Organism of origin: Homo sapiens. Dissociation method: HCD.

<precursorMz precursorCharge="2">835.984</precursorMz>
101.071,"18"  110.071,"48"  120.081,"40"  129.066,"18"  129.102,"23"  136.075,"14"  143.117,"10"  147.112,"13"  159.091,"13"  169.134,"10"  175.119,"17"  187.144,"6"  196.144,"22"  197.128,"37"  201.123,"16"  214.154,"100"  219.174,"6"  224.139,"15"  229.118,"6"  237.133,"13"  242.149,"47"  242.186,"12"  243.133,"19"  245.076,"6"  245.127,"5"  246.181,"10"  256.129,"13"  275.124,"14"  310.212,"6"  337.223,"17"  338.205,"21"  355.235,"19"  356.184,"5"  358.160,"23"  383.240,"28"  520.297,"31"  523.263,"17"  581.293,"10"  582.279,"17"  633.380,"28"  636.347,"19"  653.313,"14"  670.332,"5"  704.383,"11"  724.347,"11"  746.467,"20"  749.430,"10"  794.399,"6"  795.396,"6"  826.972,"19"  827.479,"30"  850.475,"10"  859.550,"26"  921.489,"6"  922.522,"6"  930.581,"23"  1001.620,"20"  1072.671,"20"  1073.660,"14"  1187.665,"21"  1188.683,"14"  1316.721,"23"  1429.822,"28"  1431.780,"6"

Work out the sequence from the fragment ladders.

At charge 2+, a precursor m/z of 835.984 gives a neutral mass of 1669.953 Da.

Take water plus a proton (19.018) as the start and read the y series from the C-terminus:
y1 147.112: +128.094 = K
y2 246.181: +99.069 = V
y3 383.240: +137.059 = H
y4 520.297: +137.057 = H
y5 633.380: +113.083 = L/I
y6 746.467: +113.087 = L/I
y7 859.550: +113.083 = L/I
y8 930.581: +71.031 = A
y9 1001.620: +71.039 = A
y10 1072.671: +71.051 = A
y12 1316.721: +244.050 = a gap that could be D + E
y13 1429.822: +113.101 = L/I
Mass difference, last y ion to MH+: 241.14 = a gap that could be L/I + Q

b series | from N-terminus | start H+ (1.007):
b2 242.149: +241.142 = a gap that could be L/I + Q
b3 355.235: +113.086 = L/I
b(n) 670.332: +315.097 = a gap that this step does not resolve

These singly charged ions give only part of the sequence: (241.142 Da)L(244.050 Da)AAALLLHHVK. L is written for L/I.

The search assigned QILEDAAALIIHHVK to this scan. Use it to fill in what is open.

Gap 241.142 -> QI (241.143)
Gap 244.050 -> ED (244.070)
Whole peptide: calculated 1669.952 Da, measured 1669.953.

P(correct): 0.99
Fragment annotation: 147.112: y1, 246.181: y2, 383.240: y3, 520.297: y4, 633.380: y5, 746.467: y6, 859.550: y7, 930.581: y8, 1001.620: y9, 1072.671: y10, 1316.721: y12, 1429.822: y13, 242.149: b2, 355.235: b3, 670.332: b6, 129.102: y1-H2O, 224.139: b2-H2O, 337.223: b3-H2O, 338.205: b3-NH3, 581.293: b5-H2O, 582.279: b5-NH3, 653.313: b6-NH3, 724.347: b7-NH3, 794.399: b8-H2O, 795.396: b8-NH3, 636.347: b12-NH3 2+, 704.383: b13-H2O 2+, 101.071: a1, 214.154: a2, 826.972: p-H2O 2+, 827.479: p-NH3 2+, 237.133: internal HV, 243.133: internal LE, 245.076: internal ED, 275.124: internal HH, 358.160: internal LED, 110.071: imm H